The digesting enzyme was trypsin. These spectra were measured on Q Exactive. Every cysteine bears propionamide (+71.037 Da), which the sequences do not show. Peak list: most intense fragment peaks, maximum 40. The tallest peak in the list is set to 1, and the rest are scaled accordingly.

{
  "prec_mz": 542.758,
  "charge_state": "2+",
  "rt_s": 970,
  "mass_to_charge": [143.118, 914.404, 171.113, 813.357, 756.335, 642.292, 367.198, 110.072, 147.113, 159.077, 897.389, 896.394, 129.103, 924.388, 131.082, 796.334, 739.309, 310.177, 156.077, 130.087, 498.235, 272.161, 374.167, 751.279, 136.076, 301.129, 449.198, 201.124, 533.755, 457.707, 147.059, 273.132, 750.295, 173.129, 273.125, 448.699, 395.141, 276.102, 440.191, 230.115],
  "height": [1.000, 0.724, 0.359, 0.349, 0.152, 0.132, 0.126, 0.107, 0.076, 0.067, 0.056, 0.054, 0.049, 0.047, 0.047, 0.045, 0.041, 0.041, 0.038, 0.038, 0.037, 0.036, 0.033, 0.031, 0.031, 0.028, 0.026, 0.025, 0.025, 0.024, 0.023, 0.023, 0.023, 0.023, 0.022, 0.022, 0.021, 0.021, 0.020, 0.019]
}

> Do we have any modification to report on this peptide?
No, none.

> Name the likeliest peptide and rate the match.
AVTGNTCGYK
Reliability: almost certain

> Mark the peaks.
147.113: y1 +K
310.177: y2 +Y
367.198: y3 +G
642.292: y5 +TC
756.335: y6 +N
813.357: y7 +G
914.404: y8 +T
457.707: y8^2
171.113: b2 +AV
272.161: b3 +T
129.103: y1-H2O
130.087: y1-NH3
739.309: y6-NH3
796.334: y7-NH3
896.394: y8-H2O
448.699: y8-H2O^2
449.198: y8-NH3^2
498.235: y9-H2O^2
143.118: a2
533.755: prec-H2O^2
131.082: int. TG-CO
159.077: int. TG
173.129: int. VT-CO
201.124: int. VT
276.102: int. TC
374.167: int. TGNT
395.141: int. CGY
136.076: immonium Y

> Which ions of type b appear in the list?
b2 and b3.

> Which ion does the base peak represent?
Peak at m/z 143.118, assigned a2: the first 2 residues (AV), charge 1+, minus CO.

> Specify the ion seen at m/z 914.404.
You are looking at y8 at m/z 914.404, which corresponds to the last 8 residues (TGNTCGYK), charge 1+.